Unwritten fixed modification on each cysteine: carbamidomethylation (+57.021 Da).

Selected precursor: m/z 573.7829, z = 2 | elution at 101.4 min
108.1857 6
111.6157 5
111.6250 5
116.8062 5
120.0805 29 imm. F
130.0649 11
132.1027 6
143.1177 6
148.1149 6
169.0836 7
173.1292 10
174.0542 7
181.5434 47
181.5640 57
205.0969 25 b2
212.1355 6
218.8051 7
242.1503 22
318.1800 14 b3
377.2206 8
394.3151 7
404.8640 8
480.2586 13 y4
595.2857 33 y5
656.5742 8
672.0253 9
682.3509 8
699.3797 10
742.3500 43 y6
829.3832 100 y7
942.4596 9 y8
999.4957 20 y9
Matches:
  FGISFDTFGR | high
Calculated mass: 1145.5506 Da; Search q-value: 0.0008; Protein match: Methionine--tRNA ligase, cytoplasmic (Mars1, Q68FL6); Taxon: Mus musculus; Precursor neutral mass: 1145.551 Da; Specificity: one end was not made by the enzyme; Order taken from the database: T7-R10

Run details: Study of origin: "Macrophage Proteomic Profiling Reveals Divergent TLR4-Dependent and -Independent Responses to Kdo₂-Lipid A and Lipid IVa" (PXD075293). This one is from Mus musculus. Conditions of this sample: strain: immortalized bone-marrow-derived macrophages (iBMDM); material: cells; genotype: wild type; treatment: Pam3CSK4 priming then transfected Kdo2-lipid A (double stimulation); time: 6 h priming then 24 h transfection. The digest was prepared with trypsin. MS/MS on LTQ Orbitrap Elite, fragmentation by HCD.